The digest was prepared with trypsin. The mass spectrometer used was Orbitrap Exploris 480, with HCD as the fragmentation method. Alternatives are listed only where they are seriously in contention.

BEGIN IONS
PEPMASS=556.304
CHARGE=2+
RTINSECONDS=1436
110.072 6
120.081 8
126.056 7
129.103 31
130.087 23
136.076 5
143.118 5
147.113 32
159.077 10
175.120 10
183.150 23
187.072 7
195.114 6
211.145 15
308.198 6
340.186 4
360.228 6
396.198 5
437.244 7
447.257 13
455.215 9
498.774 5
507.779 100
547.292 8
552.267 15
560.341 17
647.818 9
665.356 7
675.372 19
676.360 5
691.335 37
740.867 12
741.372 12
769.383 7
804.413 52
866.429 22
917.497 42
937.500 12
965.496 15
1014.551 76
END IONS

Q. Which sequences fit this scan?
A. PPLEDISGGVK
Assignment confidence: high

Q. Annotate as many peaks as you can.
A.
y10^2: 507.779
y10: 1014.551
y8: 804.413
y9: 917.497
y1: 147.113
y1-H2O: 129.103
internal PL-CO: 183.150
y1-NH3: 130.087
b9: 866.429
y7: 675.372
y6: 560.341
internal PL: 211.145
b5: 552.267
b10: 965.496
y5: 447.257
a10: 937.500
internal PLED: 455.215
b6: 665.356
b4: 437.244
b2: 195.114
y4: 360.228
b3: 308.198
y10-H2O^2: 498.774
internal PLE: 340.186

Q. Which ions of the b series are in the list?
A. b2, b3, b4, b5, b6, b9 and b10.